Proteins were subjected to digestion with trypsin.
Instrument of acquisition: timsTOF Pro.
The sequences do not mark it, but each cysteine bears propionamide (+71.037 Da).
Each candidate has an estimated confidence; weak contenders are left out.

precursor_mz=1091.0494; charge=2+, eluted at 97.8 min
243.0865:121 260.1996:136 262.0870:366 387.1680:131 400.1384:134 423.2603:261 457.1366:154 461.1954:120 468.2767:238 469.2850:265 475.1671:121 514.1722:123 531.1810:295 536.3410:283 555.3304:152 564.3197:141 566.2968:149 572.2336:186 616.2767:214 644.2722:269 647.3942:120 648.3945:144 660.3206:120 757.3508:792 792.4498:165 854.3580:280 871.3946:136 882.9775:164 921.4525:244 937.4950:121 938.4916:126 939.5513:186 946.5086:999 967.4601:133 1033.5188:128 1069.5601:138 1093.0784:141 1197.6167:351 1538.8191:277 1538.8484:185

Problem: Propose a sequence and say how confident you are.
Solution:
* DCPSGILNLEEFQQLYIK, very high

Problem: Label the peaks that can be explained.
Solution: 260.1996: y2 +IK, 423.2603: y3 +Y, 536.3410: y4 +L, 792.4498: y6 +QQ, 1197.6167: y9 +EEF, 946.5086: y16²⁺, 1033.5188: y17²⁺ +C, 531.1810: b5, 644.2722: b6 +I, 757.3508: b7 +L, 871.3946: b8 +N, 937.4950: y16-H2O²⁺, 854.3580: b8-NH3, 967.4601: b9-NH3, 262.0870: a2, 616.2767: a6, 468.2767: int PSGIL

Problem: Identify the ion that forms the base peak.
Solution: Peak at m/z 946.5086, assigned y16²⁺: the last 16 residues (PSGILNLEEFQQLYIK), charge 2+.

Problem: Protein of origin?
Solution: Hippocalcin-like protein 4 (HPCAL4, Q9UM19), residues 37 to 54.

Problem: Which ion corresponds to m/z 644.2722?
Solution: m/z 644.2722 corresponds to b6, i.e. the first 6 residues (DCPSGI), charge 1+.

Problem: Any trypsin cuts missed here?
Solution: It has none.